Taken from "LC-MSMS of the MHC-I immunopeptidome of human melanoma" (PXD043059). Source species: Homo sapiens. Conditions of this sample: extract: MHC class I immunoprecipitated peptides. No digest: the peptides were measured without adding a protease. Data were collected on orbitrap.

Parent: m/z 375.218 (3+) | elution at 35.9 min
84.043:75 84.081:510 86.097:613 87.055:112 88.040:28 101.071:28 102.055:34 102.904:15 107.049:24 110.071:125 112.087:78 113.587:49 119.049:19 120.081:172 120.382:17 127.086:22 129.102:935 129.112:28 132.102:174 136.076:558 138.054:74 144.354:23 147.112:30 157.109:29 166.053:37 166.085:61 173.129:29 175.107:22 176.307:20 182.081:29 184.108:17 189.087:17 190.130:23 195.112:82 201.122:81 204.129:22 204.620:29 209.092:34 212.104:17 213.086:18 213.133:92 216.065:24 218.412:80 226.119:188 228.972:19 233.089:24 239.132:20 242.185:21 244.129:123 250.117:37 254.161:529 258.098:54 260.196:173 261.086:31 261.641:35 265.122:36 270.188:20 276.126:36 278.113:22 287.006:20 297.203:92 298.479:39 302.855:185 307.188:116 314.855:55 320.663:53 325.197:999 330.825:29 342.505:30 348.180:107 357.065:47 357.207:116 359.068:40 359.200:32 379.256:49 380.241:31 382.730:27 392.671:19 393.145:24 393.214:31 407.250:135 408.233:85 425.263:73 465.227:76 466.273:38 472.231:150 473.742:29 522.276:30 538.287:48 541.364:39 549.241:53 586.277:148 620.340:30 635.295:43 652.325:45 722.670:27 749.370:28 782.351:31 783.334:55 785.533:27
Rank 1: RLHPNIKVM[+15.9949] [90%]
Calculated mass: 1122.6332 Da | Share of listed intensity explained: 23% | Backbone bonds with an ion: 6 of 8 | Source protein: Phospholipase D1 (PLD1, Q13393) | Organism: Homo sapiens | Precursor neutral mass: 1122.632 Da
Ion assignments: y1+ +M[+15.9949] (166.053) | y2+ +V (265.122) | y3+ +K (393.214) | y5+ +NI (620.340) | y6++ +P (359.200) | b2+ +RL (270.188) | b3+ +H (407.250) | b3++ (204.129) | y1-CH4SO+ (102.055) | y2-CH4SO+ (201.122) | b2-NH3++ (127.086) | b6-H2O++ (357.207) | a1+ (129.112) | a3+ (379.256) | imm. K-NH3 (84.081) | imm. L/I (86.097) | imm. N (87.055) | imm. H (110.071) | imm. R-NH3 (112.087)
Likely also present: RPAM[+15.9949]NYDKL [z=3] - y1+ (132.102) | b2+ (254.161) | y2+ (260.196) | b3+ (325.197) | b4+ (472.231) | y4+ (538.287) | b5+ (586.277) | y5+ (652.325)